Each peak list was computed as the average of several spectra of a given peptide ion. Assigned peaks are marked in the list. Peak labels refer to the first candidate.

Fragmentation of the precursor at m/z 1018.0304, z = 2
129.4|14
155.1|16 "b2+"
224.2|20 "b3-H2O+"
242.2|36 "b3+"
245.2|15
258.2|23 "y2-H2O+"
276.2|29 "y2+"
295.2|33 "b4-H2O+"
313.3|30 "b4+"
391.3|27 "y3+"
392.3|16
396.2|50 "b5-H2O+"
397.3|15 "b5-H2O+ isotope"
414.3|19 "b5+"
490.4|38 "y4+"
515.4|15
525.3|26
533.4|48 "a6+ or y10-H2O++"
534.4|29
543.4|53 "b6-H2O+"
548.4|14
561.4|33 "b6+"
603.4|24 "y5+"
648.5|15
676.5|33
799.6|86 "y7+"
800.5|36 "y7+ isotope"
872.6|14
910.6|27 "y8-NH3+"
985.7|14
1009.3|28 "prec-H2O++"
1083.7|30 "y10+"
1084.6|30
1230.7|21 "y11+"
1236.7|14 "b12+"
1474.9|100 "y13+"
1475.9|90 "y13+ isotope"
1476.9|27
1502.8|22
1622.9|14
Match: PGSATFPFFGVQPVIVDEK (99%)
PTMs: none; Theoretical neutral mass: 2034.0462 Da; Order not fixed by the main ion series: P1-G2, P7-F8, G10-Q12, P13-V14, E18-K19

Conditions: Sample: Zea mays. Fragmentation technique: HCD. MS2 resolution: low (0.5 m/z tolerance).